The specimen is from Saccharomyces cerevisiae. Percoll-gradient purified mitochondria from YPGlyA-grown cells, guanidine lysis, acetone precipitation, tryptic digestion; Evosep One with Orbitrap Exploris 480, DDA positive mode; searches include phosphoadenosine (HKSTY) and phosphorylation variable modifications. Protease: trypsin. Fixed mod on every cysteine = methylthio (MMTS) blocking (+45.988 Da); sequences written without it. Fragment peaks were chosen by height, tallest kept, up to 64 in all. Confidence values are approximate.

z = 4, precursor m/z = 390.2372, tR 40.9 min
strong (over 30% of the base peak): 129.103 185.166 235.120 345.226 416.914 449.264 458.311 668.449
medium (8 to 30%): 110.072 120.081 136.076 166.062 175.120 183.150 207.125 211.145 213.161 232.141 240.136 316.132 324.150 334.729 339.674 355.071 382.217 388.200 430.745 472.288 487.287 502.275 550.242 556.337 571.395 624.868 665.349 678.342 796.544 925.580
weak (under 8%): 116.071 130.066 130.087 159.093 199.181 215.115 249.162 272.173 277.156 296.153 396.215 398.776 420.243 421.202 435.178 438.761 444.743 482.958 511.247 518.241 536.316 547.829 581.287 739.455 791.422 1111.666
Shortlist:
  LVPHWEKPIIIGR: 99%
PTMs: none | Calculated monoisotopic mass: 1556.9191 Da | Precursor error: +0.4 ppm | Bond coverage: 11 of 12 | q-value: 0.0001
Peak assignments:
175.120: y1
232.141: y2
345.226: y3
458.311: y4
571.395: y5
668.449: y6
334.729: y6(2+)
796.544: y7
398.776: y7(2+)
925.580: y8
1111.666: y9
556.337: y9(2+)
624.868: y10(2+)
416.914: y10(3+)
449.264: y11(3+)
213.161: b2
215.115: y2-NH3
547.829: y9-NH3(2+)
185.166: a2
183.150: int(PI-CO)
207.125: int(PH-CO)
211.145: int(PI)
235.120: int(PH)
296.153: int(HW-CO)
316.132: int(WE)
324.150: int(HW)
421.202: int(PHW)
550.242: int(PHWE)
581.287: int(HWEK)
678.342: int(PHWEK)
110.072: imm H
159.093: imm W